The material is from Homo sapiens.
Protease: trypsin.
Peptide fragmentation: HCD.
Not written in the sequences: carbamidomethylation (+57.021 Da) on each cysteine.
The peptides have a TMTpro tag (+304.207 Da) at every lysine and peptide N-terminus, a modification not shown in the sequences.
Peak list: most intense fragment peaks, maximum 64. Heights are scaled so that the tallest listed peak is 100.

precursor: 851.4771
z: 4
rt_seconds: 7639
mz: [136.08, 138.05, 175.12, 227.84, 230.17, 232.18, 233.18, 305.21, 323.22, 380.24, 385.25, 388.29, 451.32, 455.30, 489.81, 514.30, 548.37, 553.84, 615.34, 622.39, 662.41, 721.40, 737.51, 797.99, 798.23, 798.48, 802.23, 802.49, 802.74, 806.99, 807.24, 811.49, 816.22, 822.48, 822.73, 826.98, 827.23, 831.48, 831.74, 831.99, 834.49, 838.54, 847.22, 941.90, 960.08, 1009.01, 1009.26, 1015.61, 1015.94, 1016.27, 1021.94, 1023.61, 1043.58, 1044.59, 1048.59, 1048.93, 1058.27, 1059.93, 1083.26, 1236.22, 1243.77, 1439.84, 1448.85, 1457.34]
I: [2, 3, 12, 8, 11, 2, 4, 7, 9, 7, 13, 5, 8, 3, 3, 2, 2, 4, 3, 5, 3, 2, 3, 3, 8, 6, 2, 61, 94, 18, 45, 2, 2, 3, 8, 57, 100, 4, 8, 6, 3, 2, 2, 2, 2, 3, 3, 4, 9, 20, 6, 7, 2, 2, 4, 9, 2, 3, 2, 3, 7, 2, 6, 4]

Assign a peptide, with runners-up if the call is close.
KTAS[Phospho]QLS[Phospho]ENKPVKTEPLR
Confidence in the match: 85%
Lower-ranked matches: KT[Phospho]ASQLS[Phospho]ENKPVKTEPLR - 10%

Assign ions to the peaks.
827.23 (precursor-H3PO4(4+) 13C), 826.98 (precursor-H3PO4(4+)), 385.25 (y3), 175.12 (y1), 1243.77 (y8), 305.21 (cleaved tag), 622.39 (y8(2+)), 553.84 (b5-H3PO4(2+)), 455.30 (b3(2+)), 737.51 (b1), 615.34 (y5), 489.81 (b4-H3PO4(2+)), 960.08 (y11(2+)), 847.22 (precursor-NH3(4+)), 1043.58 (y12(2+)), 514.30 (y4), 838.54 (y9(2+))

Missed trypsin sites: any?
The peptide has 2, after K1 and K13.

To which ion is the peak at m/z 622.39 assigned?
At m/z 622.39: y8(2+), corresponding to the last 8 residues (PVKTEPLR), charge 2+.

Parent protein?
NK-tumor recognition protein (NKTR, P30414), residues 569 to 586.

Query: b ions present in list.
b1 and b3.